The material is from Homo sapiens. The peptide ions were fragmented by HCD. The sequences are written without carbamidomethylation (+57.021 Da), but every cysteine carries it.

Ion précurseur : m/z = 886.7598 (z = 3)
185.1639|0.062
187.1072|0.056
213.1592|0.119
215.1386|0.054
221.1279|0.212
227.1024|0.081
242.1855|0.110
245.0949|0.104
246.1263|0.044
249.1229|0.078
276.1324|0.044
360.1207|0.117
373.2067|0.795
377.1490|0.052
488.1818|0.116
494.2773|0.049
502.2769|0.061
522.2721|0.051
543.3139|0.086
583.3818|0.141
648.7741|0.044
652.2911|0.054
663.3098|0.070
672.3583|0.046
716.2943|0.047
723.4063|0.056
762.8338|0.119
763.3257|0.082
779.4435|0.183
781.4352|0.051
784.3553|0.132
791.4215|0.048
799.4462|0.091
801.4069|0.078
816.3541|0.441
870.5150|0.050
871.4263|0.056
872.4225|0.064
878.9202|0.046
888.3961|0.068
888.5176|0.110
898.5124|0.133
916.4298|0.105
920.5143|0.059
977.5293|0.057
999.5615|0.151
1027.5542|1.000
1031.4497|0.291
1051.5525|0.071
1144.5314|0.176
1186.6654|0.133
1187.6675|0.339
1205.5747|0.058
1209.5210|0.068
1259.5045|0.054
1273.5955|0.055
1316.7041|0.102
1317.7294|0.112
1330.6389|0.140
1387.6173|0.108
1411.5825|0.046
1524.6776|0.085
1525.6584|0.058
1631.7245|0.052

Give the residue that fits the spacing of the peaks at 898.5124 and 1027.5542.
That is a gap of 129.0418, so it matches glutamate (E) (residue mass 129.0426).

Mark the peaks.
ion	m/z
y3	373.2067
y3++	187.1072
y5	543.3139
y6	672.3583
y7	801.4069
y8	916.4298
y9	1031.4497
y10	1144.5314
y12	1387.6173
y14	1631.7245
y14++	816.3541
y21++	1205.5747
b2	249.1229
b4	502.2769
b7	799.4462
b8	898.5124
b9	1027.5542
y14-CH4SO++	784.3553
b7-H2O	781.4352
a2	221.1279
a8	870.5150
a9	999.5615
int(EP)	227.1024
int(PM[Oxidation])	245.0949
int(PM[Oxidation]D)	360.1207
int(PM[Oxidation]DQ)	488.1818
int(PM[Oxidation]DQLD)	716.2943

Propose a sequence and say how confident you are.
1. TFPRPVTVEPM[Oxidation]DQLDDEEGLPEK | confident, 99%